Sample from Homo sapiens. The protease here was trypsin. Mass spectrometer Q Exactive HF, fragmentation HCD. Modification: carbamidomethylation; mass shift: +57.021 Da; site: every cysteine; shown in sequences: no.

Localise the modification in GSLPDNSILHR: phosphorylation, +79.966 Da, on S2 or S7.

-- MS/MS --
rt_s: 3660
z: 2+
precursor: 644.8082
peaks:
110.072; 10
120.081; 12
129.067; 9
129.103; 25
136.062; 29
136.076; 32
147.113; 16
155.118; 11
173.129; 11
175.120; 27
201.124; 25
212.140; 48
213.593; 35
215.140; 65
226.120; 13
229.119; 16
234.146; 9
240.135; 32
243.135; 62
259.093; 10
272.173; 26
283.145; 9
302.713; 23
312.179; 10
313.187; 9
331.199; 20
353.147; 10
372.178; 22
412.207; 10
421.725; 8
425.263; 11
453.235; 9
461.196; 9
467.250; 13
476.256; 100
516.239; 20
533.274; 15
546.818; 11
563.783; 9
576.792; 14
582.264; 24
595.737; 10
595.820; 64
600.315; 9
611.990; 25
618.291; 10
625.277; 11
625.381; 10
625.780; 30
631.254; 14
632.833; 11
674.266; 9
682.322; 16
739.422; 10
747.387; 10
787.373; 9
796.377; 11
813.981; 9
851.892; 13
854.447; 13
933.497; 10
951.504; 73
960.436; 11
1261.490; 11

Site: S2. Peptide: GS(ph)LPDNSILHR. The fragment evidence, y8^2+ at 476.256, y7 at 854.447 and y8 at 951.504, agrees with S2 but not with S7.

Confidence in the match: 99%
Peak labels:
ion	m/z
H immonium	110.072
y1	175.120
b3-98	240.135
y2	312.179
y3	425.263
y8-18^2+	467.250
y8^2+	476.256
p-98^2+	595.820
y5	625.381
y6	739.422
y7	854.447
y8-18	933.497
y8	951.504